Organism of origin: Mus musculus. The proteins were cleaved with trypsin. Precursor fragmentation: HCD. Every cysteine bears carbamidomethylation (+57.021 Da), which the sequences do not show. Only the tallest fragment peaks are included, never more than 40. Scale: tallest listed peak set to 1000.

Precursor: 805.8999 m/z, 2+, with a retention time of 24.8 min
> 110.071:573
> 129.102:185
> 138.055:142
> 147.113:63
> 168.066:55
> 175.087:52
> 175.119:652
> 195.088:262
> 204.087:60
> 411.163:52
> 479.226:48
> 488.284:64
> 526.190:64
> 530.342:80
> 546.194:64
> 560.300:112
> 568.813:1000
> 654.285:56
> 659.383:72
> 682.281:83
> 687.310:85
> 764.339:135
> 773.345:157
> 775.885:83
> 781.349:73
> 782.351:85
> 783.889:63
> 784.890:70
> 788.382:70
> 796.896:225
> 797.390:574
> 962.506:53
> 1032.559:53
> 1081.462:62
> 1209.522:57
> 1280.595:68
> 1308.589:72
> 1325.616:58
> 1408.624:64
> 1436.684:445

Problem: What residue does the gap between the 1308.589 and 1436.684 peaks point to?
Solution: A residue mass of 128.095, that of lysine (K), matches the observed gap of 128.095.

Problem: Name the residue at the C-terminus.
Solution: R, arginine.

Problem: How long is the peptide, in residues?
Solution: It has 13 residues.

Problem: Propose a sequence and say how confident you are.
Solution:
1) [-17.0265]-QFTDSSFREQVKR, probability 99%

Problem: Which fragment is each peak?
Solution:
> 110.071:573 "?"
> 129.102:185 "?"
> 138.055:142 "?"
> 147.113:63 "?"
> 168.066:55 "?"
> 175.087:52 "?"
> 175.119:652 "y1"
> 195.088:262 "?"
> 204.087:60 "?"
> 411.163:52 "?"
> 479.226:48 "?"
> 488.284:64 "?"
> 526.190:64 "?"
> 530.342:80 "y4"
> 546.194:64 "?"
> 560.300:112 "y9-17(2+)"
> 568.813:1000 "y9(2+)"
> 654.285:56 "?"
> 659.383:72 "y5"
> 682.281:83 "?"
> 687.310:85 "?"
> 764.339:135 "?"
> 773.345:157 "?"
> 775.885:83 "?"
> 781.349:73 "?"
> 782.351:85 "?"
> 783.889:63 "?"
> 784.890:70 "?"
> 788.382:70 "?"
> 796.896:225 "precursor-18(2+)"
> 797.390:574 "precursor-17(2+)"
> 962.506:53 "?"
> 1032.559:53 "y8-17"
> 1081.462:62 "b9"
> 1209.522:57 "b10"
> 1280.595:68 "a11"
> 1308.589:72 "b11"
> 1325.616:58 "?"
> 1408.624:64 "?"
> 1436.684:445 "b12"

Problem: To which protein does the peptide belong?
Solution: Ceruloplasmin (Cp, Q61147), residues 781 to 793.

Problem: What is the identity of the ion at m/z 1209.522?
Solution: The annotation at m/z 1209.522 is b10, which stands for the first 10 residues (QFTDSSFREQ), charge 1+.